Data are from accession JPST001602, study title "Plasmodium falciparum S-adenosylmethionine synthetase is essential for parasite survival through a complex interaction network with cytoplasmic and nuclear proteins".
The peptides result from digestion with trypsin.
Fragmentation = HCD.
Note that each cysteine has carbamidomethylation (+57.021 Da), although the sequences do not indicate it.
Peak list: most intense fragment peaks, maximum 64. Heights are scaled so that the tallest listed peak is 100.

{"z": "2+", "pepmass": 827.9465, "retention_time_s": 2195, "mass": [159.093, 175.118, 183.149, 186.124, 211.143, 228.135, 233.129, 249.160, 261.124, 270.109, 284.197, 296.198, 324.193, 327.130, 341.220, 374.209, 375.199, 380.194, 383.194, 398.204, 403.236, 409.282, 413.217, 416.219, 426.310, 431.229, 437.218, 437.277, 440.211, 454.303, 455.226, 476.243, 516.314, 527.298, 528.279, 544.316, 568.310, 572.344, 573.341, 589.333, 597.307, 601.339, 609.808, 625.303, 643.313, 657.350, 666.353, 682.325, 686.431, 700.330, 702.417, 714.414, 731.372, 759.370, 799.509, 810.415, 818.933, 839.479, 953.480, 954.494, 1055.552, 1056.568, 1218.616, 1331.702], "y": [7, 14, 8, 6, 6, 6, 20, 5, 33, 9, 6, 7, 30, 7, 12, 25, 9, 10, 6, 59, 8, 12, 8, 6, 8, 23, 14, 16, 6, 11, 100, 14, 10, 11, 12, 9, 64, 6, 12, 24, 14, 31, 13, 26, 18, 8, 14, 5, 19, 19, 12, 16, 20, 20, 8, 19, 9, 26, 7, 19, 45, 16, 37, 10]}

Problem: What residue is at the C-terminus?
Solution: Arginine, i.e. R.

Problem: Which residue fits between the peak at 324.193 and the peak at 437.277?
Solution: Peak-to-peak difference 113.084; matches leucine or isoleucine (L/I), residue mass 113.084.

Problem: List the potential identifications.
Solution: (pyro)-QIVLYTDHIITAER
Confidence: very strong

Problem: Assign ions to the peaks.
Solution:
ion	m/z
y1	175.118
y3	375.199
y4	476.243
y5	589.333
y6	702.417
y7	839.479
y8	954.494
y9	1055.552
y9++	528.279
y10	1218.616
y10++	609.808
y11	1331.702
y11++	666.353
b3	324.193
b4	437.277
b8	953.480
y11-H2O++	657.350
a3	296.198
a4	409.282
parent-H2O++	818.933

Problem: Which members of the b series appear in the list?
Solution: b3, b4 and b8.

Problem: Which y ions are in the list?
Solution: y1, y3, y4, y5, y6, y7, y8, y9, y10 and y11.

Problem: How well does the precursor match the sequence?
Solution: The deviation from the calculated m/z of 827.9436 is +3.5 ppm.

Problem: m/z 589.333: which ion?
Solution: The peak at m/z 589.333 is y5: the last 5 residues (ITAER), charge 1+.